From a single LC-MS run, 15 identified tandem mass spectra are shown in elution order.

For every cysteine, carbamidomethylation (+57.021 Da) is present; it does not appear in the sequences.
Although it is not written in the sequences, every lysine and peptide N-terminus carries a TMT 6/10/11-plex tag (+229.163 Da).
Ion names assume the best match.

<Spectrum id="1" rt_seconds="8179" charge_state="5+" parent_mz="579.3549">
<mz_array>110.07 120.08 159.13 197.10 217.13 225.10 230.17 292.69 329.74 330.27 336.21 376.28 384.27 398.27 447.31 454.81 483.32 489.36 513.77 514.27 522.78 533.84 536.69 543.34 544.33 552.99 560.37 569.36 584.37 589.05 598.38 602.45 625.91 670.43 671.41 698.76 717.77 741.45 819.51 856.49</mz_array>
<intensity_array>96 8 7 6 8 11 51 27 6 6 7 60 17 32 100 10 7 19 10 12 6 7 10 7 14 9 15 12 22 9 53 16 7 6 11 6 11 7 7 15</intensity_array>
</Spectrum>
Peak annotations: 376.28 -> y1+ +K | 447.31 -> y2+ +A | 584.37 -> y3+ +H | 292.69 -> y3++ | 671.41 -> y4+ +S | 336.21 -> y4++ | 856.49 -> y7+ +GGA | 329.74 -> b2++ +KA | 398.27 -> b3++ +H | 454.81 -> b4++ +L | 483.32 -> b5++ +G | 533.84 -> b6++ +T | 569.36 -> b7++ +A | 625.91 -> b8++ +L | 536.69 -> b9+++ +K | 560.37 -> b10+++ +A | 598.38 -> b11+++ +N | 698.76 -> b14+++ +PFG | 717.77 -> b15+++ +G | 741.45 -> b16+++ +A | 197.10 -> SH-CO internal | 225.10 -> SH internal | 110.07 -> imm H | 120.08 -> imm F | 230.17 -> whole tag
Match: KAHLGTALKANPFGGASHAK (confidence 0.99)
Modifications: only the fixed ones
Monoisotopic mass: 2891.7269 Da
Error: +3.9 ppm
Explained intensity: 80%
Bond coverage: 17 of 19
From protein: Small ribosomal subunit protein uS12 (Rps23, P62267)

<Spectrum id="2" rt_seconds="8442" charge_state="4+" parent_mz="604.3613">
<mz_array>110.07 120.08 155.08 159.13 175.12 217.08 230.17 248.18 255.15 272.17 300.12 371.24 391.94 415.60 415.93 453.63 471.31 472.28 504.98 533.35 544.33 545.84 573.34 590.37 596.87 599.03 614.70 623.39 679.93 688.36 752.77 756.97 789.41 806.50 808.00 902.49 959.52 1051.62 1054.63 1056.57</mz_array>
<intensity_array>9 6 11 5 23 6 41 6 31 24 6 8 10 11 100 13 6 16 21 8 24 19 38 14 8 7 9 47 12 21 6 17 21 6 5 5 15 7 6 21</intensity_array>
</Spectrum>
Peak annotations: 175.12 -> y1+ +R | 272.17 -> y2+ +P | 371.24 -> y3+ +V | 472.28 -> y4+ +T | 573.34 -> y5+ +T | 688.36 -> y6+ +D | 789.41 -> y7+ +T | 902.49 -> y8+ +L | 959.52 -> y9+ +G | 1056.57 -> y10+ +P | 623.39 -> b5++ | 415.93 -> b5+++ | 679.93 -> b6++ +I | 453.63 -> b6+++ | 756.97 -> b8++ +PG | 504.98 -> b8+++ | 614.70 -> b11+++ +LTD | 255.15 -> y2-NH3+ | 155.08 -> PG internal | 217.08 -> TD internal | 544.33 -> GEK internal | 230.17 -> whole tag
Match: KGEKDIPGLTDTTVPR (confidence 0.99)
Modifications: only the fixed ones
Monoisotopic mass: 2413.4149 Da
Error: +0.5 ppm
Explained intensity: 78%
Bond coverage: 11 of 15
From protein: Small ribosomal subunit protein eS6 (Rps6, P62754)

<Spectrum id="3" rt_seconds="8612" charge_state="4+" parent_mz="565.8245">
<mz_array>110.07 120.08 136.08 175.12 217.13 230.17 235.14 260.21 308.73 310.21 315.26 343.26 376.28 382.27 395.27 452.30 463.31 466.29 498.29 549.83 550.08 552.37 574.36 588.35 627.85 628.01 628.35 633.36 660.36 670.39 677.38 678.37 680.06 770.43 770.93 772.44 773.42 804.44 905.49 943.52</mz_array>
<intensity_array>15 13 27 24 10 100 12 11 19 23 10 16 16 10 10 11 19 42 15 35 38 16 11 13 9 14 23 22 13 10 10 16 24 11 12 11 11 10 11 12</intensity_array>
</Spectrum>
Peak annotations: 376.28 -> y1+ +K | 463.31 -> y2+ +S | 310.21 -> y3++ +R | 633.36 -> y9++ | 498.29 -> b4++ | 804.44 -> y5-NH3+ | 905.49 -> y6-NH3+ | 549.83 -> p-CH4SO++++ | 120.08 -> imm F | 230.17 -> whole tag | 550.08 -> p-CH4SO++++ isotope
Match: M(+15.99)KFNPFVTSDRSK (confidence 0.90)
Modifications: oxidation on M1
Monoisotopic mass: 2259.2654 Da
Error: +1.5 ppm
Explained intensity: 41%
Bond coverage: 4 of 12
From protein: Large ribosomal subunit protein uL24 (Rpl26, P61255)

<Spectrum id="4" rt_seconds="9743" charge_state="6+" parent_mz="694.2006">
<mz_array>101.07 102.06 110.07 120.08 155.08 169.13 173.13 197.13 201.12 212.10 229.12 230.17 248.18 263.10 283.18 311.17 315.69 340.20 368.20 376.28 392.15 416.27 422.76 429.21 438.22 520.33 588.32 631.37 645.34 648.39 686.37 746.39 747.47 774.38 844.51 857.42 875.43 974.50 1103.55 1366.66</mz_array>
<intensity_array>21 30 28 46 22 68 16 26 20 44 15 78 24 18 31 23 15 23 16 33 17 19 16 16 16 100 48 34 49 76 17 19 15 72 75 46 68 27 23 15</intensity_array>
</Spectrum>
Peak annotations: 376.28 -> y1+ +K | 520.33 -> y3+ +GS | 648.39 -> y4+ +Q | 844.51 -> y6+ +PV | 422.76 -> y6++ | 416.27 -> b2+ +SV | 588.32 -> b4+ +GD | 645.34 -> b5+ +G | 774.38 -> b6+ +E | 875.43 -> b7+ +T | 974.50 -> b8+ +V | 1103.55 -> b9+ +E | 631.37 -> y4-NH3+ | 315.69 -> y4-H2O++ | 857.42 -> b7-H2O+ | 746.39 -> a6+ | 155.08 -> GP internal | 169.13 -> VP-CO internal | 173.13 -> TV-CO internal | 197.13 -> VP internal | 201.12 -> TV internal | 212.10 -> GPG internal | 263.10 -> FD internal | 311.17 -> PGGV internal | 392.15 -> EFD internal | 101.07 -> imm Q | 102.06 -> imm E | 120.08 -> imm F | 230.17 -> whole tag
Match: SVGDGETVEFDVVEGEKGAEAANVTGPGGVPVQGSK (confidence 0.90)
Modifications: only the fixed ones
Monoisotopic mass: 4159.1529 Da
Error: +1.7 ppm
Explained intensity: 84%
Bond coverage: 11 of 35
From protein: Y-box-binding protein 1 (Ybx1, P62960)

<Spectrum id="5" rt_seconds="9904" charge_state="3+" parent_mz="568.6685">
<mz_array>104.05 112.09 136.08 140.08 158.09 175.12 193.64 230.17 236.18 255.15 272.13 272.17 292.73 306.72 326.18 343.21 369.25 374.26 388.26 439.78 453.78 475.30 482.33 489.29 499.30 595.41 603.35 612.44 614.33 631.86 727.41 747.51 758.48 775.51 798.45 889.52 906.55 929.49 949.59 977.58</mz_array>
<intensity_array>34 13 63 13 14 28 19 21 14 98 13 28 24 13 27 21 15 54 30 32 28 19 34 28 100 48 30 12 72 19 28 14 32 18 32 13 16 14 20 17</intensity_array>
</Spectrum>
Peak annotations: 175.12 -> y1+ +R | 272.17 -> y2+ +P | 343.21 -> y3+ +A | 499.30 -> y5+ +GV | 614.33 -> y6+ +D | 727.41 -> y7+ +I | 798.45 -> y8+ +A | 929.49 -> y9+ +M | 193.64 -> b1++ +R | 612.44 -> b3+ +LL | 306.72 -> b3++ | 775.51 -> b4+ +Y | 388.26 -> b4++ | 906.55 -> b5+ +M | 453.78 -> b5++ | 977.58 -> b6+ +A | 489.29 -> b6++ | 603.35 -> b8++ +ID | 631.86 -> b9++ +G | 158.09 -> y1-NH3+ | 255.15 -> y2-NH3+ | 326.18 -> y3-NH3+ | 482.33 -> b2-NH3+ | 595.41 -> b3-NH3+ | 758.48 -> b4-NH3+ | 889.52 -> b5-NH3+ | 747.51 -> a4+ | 949.59 -> a6+ | 272.13 -> DGV internal | 104.05 -> imm M | 112.09 -> imm R-NH3 | 136.08 -> imm Y | 230.17 -> whole tag
Match: RLLYMAIDGVAPR (confidence 0.99)
Modifications: only the fixed ones
Monoisotopic mass: 1702.9755 Da
Error: +4.8 ppm
Explained intensity: 85%
Bond coverage: 11 of 12
From protein: 5'-3' exoribonuclease 2 (Xrn2, Q9DBR1)

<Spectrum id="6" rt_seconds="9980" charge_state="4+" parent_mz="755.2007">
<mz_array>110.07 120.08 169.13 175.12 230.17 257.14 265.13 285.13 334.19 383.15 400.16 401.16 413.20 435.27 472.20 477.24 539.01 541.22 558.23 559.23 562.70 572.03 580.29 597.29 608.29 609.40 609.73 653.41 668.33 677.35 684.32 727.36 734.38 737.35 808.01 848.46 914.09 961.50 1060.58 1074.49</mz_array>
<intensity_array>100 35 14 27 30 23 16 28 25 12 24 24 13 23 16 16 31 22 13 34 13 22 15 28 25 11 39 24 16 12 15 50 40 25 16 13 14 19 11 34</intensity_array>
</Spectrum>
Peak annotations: 175.12 -> y1+ +R | 477.24 -> y5+ | 677.35 -> y7+ +SL | 734.38 -> y8+ +G | 961.50 -> y10+ +NI | 1060.58 -> y11+ +V | 808.01 -> b8++ | 539.01 -> b8+++ | 572.03 -> b9+++ +V | 914.09 -> b10++ +L | 609.73 -> b10+++ | 653.41 -> b11+++ +M | 230.17 -> whole tag
Match: VQKLSKNEVLMVNIGSLSTGGR (confidence 0.90)
Modifications: only the fixed ones
Monoisotopic mass: 3016.7676 Da
Error: +2.0 ppm
Explained intensity: 31%
Bond coverage: 9 of 21

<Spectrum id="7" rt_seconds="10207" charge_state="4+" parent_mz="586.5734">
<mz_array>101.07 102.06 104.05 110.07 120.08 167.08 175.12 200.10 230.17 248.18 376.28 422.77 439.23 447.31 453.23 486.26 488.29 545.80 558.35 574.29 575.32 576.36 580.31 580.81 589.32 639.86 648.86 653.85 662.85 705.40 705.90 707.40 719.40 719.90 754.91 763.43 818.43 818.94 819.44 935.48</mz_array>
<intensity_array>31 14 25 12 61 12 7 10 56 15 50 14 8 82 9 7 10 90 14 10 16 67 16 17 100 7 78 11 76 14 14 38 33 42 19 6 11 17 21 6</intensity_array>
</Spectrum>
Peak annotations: 376.28 -> y1+ +K | 447.31 -> y2+ +A | 576.36 -> y3+ +E | 707.40 -> y4+ +M | 422.77 -> b3++ +QKE | 488.29 -> b4++ +M | 545.80 -> b5++ +D | 589.32 -> b6++ +S | 662.85 -> b7++ +F | 719.40 -> b8++ +L | 754.91 -> b9++ +A | 818.94 -> b10++ +Q | 558.35 -> y3-H2O+ | 818.43 -> y5-NH3+ | 580.31 -> b6-H2O++ | 653.85 -> b7-H2O++ | 200.10 -> AQ internal | 101.07 -> imm Q | 102.06 -> imm E | 104.05 -> imm M | 120.08 -> imm F | 230.17 -> whole tag | 580.81 -> b6-H2O++ isotope | 719.90 -> b8++ isotope | 819.44 -> b10++ isotope
Match: QKEMDSFLAQMEAK (confidence 0.99)
Modifications: only the fixed ones
Monoisotopic mass: 2342.2583 Da
Error: +2.7 ppm
Explained intensity: 81%
Bond coverage: 11 of 13
From protein: DnaJ homolog subfamily C member 9 (Dnajc9, Q91WN1)

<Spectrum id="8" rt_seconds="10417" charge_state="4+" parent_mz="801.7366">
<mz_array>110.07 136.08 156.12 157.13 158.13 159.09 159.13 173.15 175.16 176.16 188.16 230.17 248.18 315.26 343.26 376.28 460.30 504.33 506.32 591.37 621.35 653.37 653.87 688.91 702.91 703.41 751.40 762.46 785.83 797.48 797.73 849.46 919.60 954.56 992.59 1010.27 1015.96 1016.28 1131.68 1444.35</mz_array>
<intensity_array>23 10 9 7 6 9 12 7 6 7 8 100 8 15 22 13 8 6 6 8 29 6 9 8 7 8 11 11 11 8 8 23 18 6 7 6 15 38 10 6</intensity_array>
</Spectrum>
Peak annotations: 376.28 -> y1+ +K | 919.60 -> y4+ +GEK | 460.30 -> y4++ | 1131.68 -> y6+ +PD | 785.83 -> y15+++ | 954.56 -> y19+++ | 343.26 -> b1+ +L | 506.32 -> b2+ +Y | 621.35 -> b3+ +D | 849.46 -> b5+ +ID | 688.91 -> b8++ +VAK | 315.26 -> a1+ | 797.48 -> p-NH3++++ | 136.08 -> imm Y | 230.17 -> whole tag | 797.73 -> p-NH3++++ isotope
Match: LYDIDVAKVNTLIRPDGEKK (confidence 0.90)
Modifications: only the fixed ones
Monoisotopic mass: 3202.9101 Da
Error: +2.3 ppm
Explained intensity: 55%
Bond coverage: 8 of 19
From protein: Large ribosomal subunit protein uL23 (Rpl23a, P62751)

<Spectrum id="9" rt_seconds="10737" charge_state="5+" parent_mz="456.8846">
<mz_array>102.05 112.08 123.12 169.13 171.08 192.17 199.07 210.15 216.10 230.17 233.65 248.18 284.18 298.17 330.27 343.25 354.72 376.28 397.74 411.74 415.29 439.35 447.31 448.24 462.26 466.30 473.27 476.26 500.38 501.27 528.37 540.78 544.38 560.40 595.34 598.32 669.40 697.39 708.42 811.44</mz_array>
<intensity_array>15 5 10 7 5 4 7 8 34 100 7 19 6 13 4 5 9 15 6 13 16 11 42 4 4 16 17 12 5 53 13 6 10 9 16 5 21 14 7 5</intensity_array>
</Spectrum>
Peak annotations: 376.28 -> y1+ +K | 447.31 -> y2+ +A | 560.40 -> y3+ +L | 544.38 -> y6++ +GKL | 466.30 -> b2+ +VH | 233.65 -> b2++ | 595.34 -> b3+ +E | 298.17 -> b3++ | 708.42 -> b4+ +L | 354.72 -> b4++ | 411.74 -> b5++ +N | 476.26 -> b6++ +E | 540.78 -> b7++ +E | 528.37 -> IGK internal | 102.05 -> imm E | 230.17 -> whole tag
Match: VHELNEEIGKLLAK (confidence 0.99)
Modifications: only the fixed ones
Monoisotopic mass: 2279.3822 Da
Error: +2.0 ppm
Explained intensity: 53%
Bond coverage: 10 of 13

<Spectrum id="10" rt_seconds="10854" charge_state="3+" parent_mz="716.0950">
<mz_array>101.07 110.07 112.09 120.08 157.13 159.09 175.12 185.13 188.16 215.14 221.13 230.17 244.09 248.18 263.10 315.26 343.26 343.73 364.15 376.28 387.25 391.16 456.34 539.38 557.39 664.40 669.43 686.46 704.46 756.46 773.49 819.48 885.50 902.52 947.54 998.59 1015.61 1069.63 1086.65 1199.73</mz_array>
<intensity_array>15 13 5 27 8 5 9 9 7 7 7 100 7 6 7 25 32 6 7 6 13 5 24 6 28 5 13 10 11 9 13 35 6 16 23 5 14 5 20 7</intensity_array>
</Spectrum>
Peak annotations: 175.12 -> y1+ +R | 686.46 -> y4+ +PKG | 343.73 -> y4++ | 773.49 -> y5+ +S | 387.25 -> y5++ | 902.52 -> y6+ +E | 1015.61 -> y7+ +L | 1086.65 -> y8+ +A | 1199.73 -> y9+ +L | 664.40 -> y10++ +Q | 343.26 -> b1+ +I | 456.34 -> b2+ +L | 557.39 -> b3+ +T | 704.46 -> b4+ +F | 819.48 -> b5+ +D | 947.54 -> b6+ +Q | 669.43 -> y4-NH3+ | 756.46 -> y5-NH3+ | 885.50 -> y6-NH3+ | 998.59 -> y7-NH3+ | 1069.63 -> y8-NH3+ | 539.38 -> b3-H2O+ | 315.26 -> a1+ | 157.13 -> LA-CO internal | 185.13 -> LA internal | 215.14 -> LT internal | 244.09 -> DQ internal | 263.10 -> FD internal | 364.15 -> TFD internal | 391.16 -> FDQ internal | 101.07 -> imm Q | 112.09 -> imm R-NH3 | 120.08 -> imm F | 230.17 -> whole tag
Match: ILTFDQLALESPKGR (confidence 0.99)
Modifications: only the fixed ones
Monoisotopic mass: 2145.2563 Da
Error: +3.2 ppm
Explained intensity: 92%
Bond coverage: 12 of 14
From protein: Large ribosomal subunit protein eL18 (Rpl18, P35980)

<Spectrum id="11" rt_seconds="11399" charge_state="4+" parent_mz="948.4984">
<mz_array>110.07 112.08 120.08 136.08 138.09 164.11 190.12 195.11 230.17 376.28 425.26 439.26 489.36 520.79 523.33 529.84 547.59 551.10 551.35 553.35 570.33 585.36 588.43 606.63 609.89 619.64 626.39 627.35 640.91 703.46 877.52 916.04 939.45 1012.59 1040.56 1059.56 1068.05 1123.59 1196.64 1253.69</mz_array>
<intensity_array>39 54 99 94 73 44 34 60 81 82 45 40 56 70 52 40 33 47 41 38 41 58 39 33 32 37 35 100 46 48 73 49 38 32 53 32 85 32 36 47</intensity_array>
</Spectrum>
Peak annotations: 376.28 -> y1+ +K | 489.36 -> y2+ +I | 588.43 -> y3+ +V | 703.46 -> y4+ +D | 1196.64 -> y8+ | 1068.05 -> y17++ | 877.52 -> b6+ | 439.26 -> b6++ | 1040.56 -> b7+ +Y | 520.79 -> b7++ | 570.33 -> b8++ +V | 1253.69 -> b9+ +N | 627.35 -> b9++ | 1059.56 -> y17-NH3++ | 1123.59 -> y18-NH3++ | 626.39 -> b4-NH3+ | 1012.59 -> a7+ | 120.08 -> imm F | 136.08 -> imm Y | 230.17 -> whole tag
Match: RSLGYAYVNFQQPADAERALDTMNFDVIK (confidence 0.90)
Modifications: only the fixed ones
Monoisotopic mass: 3789.9554 Da
Error: +2.4 ppm
Explained intensity: 57%
Bond coverage: 10 of 28
From protein: Polyadenylate-binding protein 1 (Pabpc1, P29341)

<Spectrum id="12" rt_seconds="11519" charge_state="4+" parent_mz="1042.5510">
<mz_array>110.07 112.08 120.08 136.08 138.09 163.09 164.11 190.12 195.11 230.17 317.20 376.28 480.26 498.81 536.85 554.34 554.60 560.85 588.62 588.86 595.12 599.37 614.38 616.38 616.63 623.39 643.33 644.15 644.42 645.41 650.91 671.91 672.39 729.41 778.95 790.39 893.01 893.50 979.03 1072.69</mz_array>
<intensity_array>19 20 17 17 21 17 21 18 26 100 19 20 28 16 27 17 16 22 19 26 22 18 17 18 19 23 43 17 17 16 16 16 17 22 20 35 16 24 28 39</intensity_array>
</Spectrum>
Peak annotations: 376.28 -> y1+ +K | 1072.69 -> y5+ | 536.85 -> y5++ | 317.20 -> b1+ +S | 480.26 -> b2+ +Y | 643.33 -> b3+ +Y | 790.39 -> b4+ +F | 672.39 -> b7++ +PVK | 729.41 -> b8++ +N | 778.95 -> b9++ +V | 893.01 -> b11++ +ID | 979.03 -> b13++ +GD | 120.08 -> imm F | 136.08 -> imm Y | 230.17 -> whole tag
Match: SYYFPVKNVIDGDLCEQFNSMEPNKQK (confidence 0.90)
Modifications: only the fixed ones
Monoisotopic mass: 4166.1628 Da
Error: +2.9 ppm
Explained intensity: 48%
Bond coverage: 11 of 26
From protein: Splicing factor 3B subunit 3 (Sf3b3, Q921M3)

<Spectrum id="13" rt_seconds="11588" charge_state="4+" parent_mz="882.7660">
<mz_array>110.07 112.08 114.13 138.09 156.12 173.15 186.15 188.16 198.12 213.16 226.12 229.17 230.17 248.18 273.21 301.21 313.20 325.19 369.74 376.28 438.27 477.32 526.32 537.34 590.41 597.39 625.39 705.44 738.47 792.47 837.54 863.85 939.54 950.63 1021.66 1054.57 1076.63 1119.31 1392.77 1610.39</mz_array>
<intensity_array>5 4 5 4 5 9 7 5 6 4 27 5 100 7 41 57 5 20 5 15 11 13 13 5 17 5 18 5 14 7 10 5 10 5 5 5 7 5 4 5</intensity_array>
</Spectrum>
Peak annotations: 376.28 -> y1+ +K | 477.32 -> y2+ +T | 590.41 -> y3+ +I | 705.44 -> y4+ +D | 792.47 -> y5+ +S | 939.54 -> y6+ +F | 1054.57 -> y7+ +D | 1076.63 -> y25+++ | 301.21 -> b1+ +A | 526.32 -> b3+ +PQ | 625.39 -> b4+ +V | 738.47 -> b5+ +L | 837.54 -> b6+ +V | 950.63 -> b7+ +L | 1021.66 -> b8+ +A | 863.85 -> b20+++ | 273.21 -> a1+ | 597.39 -> a4+ | 198.12 -> PQ-CO internal | 213.16 -> VL internal | 226.12 -> PQ internal | 325.19 -> PQV internal | 438.27 -> PQVL internal | 537.34 -> PQVLV internal | 230.17 -> whole tag
Match: APQVLVLAPTRELANQVSKDFSDITK (confidence 0.99)
Modifications: only the fixed ones
Monoisotopic mass: 3527.0332 Da
Error: +0.5 ppm
Explained intensity: 84%
Bond coverage: 14 of 25
From protein: Nucleolar RNA helicase 2 (Ddx21, Q9JIK5)

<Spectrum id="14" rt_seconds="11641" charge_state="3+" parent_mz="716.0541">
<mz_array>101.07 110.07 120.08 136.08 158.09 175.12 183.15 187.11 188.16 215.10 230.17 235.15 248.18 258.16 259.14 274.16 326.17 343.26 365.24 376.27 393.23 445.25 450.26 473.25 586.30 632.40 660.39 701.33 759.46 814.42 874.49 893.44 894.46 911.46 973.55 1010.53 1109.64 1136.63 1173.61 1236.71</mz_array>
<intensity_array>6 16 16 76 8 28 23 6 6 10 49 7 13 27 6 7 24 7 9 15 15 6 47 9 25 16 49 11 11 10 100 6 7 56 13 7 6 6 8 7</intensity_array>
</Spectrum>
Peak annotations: 175.12 -> y1+ +R | 586.30 -> y4+ +FYT | 701.33 -> y5+ +D | 911.46 -> y7+ +PL | 1010.53 -> y8+ +V | 393.23 -> b1+ +Y | 450.26 -> b2+ +G | 660.39 -> b4+ +PI | 759.46 -> b5+ +V | 874.49 -> b6+ +D | 973.55 -> b7+ +V | 158.09 -> y1-NH3+ | 258.16 -> y2-H2O+ | 259.14 -> y2-NH3+ | 365.24 -> a1+ | 632.40 -> a4+ | 187.11 -> VD-CO internal | 215.10 -> VD internal | 326.17 -> PLD internal | 120.08 -> imm F | 136.08 -> imm Y | 230.17 -> whole tag
Match: YGPIVDVYVPLDFYTR (confidence 0.99)
Modifications: only the fixed ones
Monoisotopic mass: 2145.1349 Da
Error: +2.6 ppm
Explained intensity: 79%
Bond coverage: 11 of 15

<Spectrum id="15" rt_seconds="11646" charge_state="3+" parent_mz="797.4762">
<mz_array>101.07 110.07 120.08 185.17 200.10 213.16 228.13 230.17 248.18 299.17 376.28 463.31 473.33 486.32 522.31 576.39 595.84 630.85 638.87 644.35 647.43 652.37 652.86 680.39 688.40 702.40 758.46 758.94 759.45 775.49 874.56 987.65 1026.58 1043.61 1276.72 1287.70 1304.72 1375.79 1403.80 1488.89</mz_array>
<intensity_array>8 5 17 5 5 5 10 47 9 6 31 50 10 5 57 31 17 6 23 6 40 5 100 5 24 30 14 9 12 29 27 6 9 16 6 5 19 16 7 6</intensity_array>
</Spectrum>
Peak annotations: 376.28 -> y1+ +K | 463.31 -> y2+ +S | 576.39 -> y3+ +L | 647.43 -> y4+ +A | 775.49 -> y5+ +Q | 874.56 -> y6+ +V | 987.65 -> y7+ +I | 1043.61 -> b7+ | 522.31 -> b7++ | 595.84 -> b8++ +F | 1304.72 -> b9+ +N | 652.86 -> b9++ | 1403.80 -> b10+ +V | 702.40 -> b10++ | 758.94 -> b11++ +I | 758.46 -> y5-NH3+ | 1026.58 -> b7-NH3+ | 644.35 -> b9-NH3++ | 1276.72 -> a9+ | 1375.79 -> a10+ | 185.17 -> VI-CO internal | 200.10 -> QA internal | 213.16 -> VI internal | 228.13 -> VQ internal | 299.17 -> VQA internal | 101.07 -> imm Q | 120.08 -> imm F | 230.17 -> whole tag
Match: LNRLTTDFNVIVQALSK (confidence 0.99)
Modifications: only the fixed ones
Monoisotopic mass: 2389.4099 Da
Error: -1.3 ppm
Explained intensity: 84%
Bond coverage: 10 of 16
From protein: Lupus La protein homolog (Ssb, P32067)

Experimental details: Taxon: Mus musculus. The sample: strain: C3H/10T1/2; material: cell lysate; extract: 4xS1m aptamer RNA pulldown, RNase A eluate. The proteins had been digested by trypsin. Run on LTQ Orbitrap Elite, fragmented with HCD.